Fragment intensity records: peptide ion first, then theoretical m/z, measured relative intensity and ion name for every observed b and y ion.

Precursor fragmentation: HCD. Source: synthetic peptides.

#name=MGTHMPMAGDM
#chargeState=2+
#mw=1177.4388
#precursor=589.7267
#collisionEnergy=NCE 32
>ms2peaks
150.06:999 = y1
265.09:429 = y2
322.11:63 = y3
427.18:360 = b4
558.22:843 = b5
621.24:113 = y6
655.27:138 = b6
786.31:203 = b7
857.35:163 = b8
1029.40:207 = b10

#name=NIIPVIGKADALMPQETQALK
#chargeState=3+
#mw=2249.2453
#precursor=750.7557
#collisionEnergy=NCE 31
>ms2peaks
147.11:129 = y1
228.13:52 = b2
260.20:68 = y2
331.23:37 = y3
341.22:63 = b3
409.22:24 = y7(2+)
457.75:562 = y8(2+)
459.29:27 = y4
523.27:79 = y9(2+)
546.82:38 = b11(2+)
560.34:86 = y5
689.38:112 = y6
800.92:102 = y15(2+)
817.44:57 = y7
857.46:34 = y16(2+)
907.00:149 = y17(2+)
914.49:999 = y8
1045.53:170 = y9
1092.64:114 = b11
1158.62:63 = y10
1205.73:73 = b12
1229.66:57 = y11
1344.68:41 = y12
1415.72:65 = y13

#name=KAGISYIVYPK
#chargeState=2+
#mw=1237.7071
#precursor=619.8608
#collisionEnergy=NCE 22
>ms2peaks
147.11:42 = y1
200.14:160 = b2
244.17:999 = y2
257.16:25 = b3
370.24:168 = b4
407.23:238 = y3
457.28:41 = b5
498.28:24 = b9(2+)
506.30:70 = y4
546.81:35 = b10(2+)
733.42:81 = b7
782.44:65 = y6
832.49:258 = b8
869.48:311 = y7
982.56:50 = y8
995.56:779 = b9
1039.58:392 = y9
1110.62:620 = y10

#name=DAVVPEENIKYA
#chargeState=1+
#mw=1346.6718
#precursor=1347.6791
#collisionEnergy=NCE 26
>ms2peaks
286.14:132 = b3
381.21:72 = y3
385.21:43 = b4
608.34:80 = y5
737.38:54 = y6
740.35:36 = b7
854.39:126 = b8
963.48:999 = y8
967.47:398 = b9
1062.55:117 = y9
1095.57:47 = b10
1232.65:101 = y11
1258.63:446 = b11